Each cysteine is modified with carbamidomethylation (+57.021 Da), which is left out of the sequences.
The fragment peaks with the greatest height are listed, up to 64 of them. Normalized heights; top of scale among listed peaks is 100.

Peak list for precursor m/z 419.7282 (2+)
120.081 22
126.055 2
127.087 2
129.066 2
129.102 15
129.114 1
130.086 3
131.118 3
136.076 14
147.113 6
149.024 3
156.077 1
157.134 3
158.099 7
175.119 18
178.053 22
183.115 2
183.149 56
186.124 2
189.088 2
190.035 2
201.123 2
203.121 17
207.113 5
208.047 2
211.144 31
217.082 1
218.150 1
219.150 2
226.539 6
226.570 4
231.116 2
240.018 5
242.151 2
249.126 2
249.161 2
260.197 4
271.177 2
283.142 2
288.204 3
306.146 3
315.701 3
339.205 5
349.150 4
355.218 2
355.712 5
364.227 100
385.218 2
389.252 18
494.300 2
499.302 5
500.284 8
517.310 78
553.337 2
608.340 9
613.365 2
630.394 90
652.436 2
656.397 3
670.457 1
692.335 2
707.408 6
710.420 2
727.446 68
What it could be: {"MVNSFLK": "90%"}
PTMs: none; Chemical formula: C38H63N9O10S; Theoretical neutral mass: 837.4419 Da; Mass error: -0.0 ppm; Intensity explained: 15%; Cleavages seen: 5 of 6; Source protein: Ribosome-recycling factor (frr, H9U9N7)
Peak annotations:
immonium F: 120.081
y1-H2O+: 129.102
y1-NH3+: 130.086
y1+: 147.113
a2+: 203.121
b2+: 231.116
y2+: 260.197
y3-H2O+: 389.252
y4+: 494.300
y5+: 608.340
y6+: 707.408

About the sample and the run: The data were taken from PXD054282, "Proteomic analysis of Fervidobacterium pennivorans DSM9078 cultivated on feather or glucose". This sample is of Fervidobacterium pennivorans DSM 9078 origin. The study asks which enzymes the thermophilic anaerobe Fervidobacterium pennivorans DSM 9078 uses to degrade chicken feather keratin. Cells were grown with feather or glucose as the sole carbon source, and both the cellular proteome and the exoproteome were analysed by label-free shotgun proteomics. Sample details: strain: DSM 9078; genome: CP003260. Cleavage enzyme: trypsin. Instrument | Orbitrap Exploris 480.